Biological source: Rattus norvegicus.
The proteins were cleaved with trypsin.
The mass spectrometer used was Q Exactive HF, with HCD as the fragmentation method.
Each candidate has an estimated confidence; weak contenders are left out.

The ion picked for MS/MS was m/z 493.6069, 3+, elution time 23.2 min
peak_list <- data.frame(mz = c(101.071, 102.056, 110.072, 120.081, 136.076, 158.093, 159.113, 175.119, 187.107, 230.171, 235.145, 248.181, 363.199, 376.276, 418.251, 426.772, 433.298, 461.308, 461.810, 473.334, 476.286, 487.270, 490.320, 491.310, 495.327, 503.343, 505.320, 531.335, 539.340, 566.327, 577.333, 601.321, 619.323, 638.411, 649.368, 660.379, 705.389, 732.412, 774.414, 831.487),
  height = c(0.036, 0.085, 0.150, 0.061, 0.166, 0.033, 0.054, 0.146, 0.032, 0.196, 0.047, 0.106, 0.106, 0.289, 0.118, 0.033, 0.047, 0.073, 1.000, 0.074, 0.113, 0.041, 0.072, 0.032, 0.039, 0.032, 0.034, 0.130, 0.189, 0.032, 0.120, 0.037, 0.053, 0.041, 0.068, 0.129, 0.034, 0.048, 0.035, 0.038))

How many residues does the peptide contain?
Its length is 11 residues.

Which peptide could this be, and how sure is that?
[TMT6plex]-TSLENQTLSTR
Posterior probability: 99%

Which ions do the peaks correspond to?
Q immonium: 101.071
E immonium: 102.056
y1-NH3: 158.093
y1: 175.119
cleaved tag: 230.171
y3: 363.199
b2: 418.251
y4: 476.286
a3: 503.343
b3: 531.335
y5: 577.333
b4: 660.379
y6: 705.389
b5: 774.414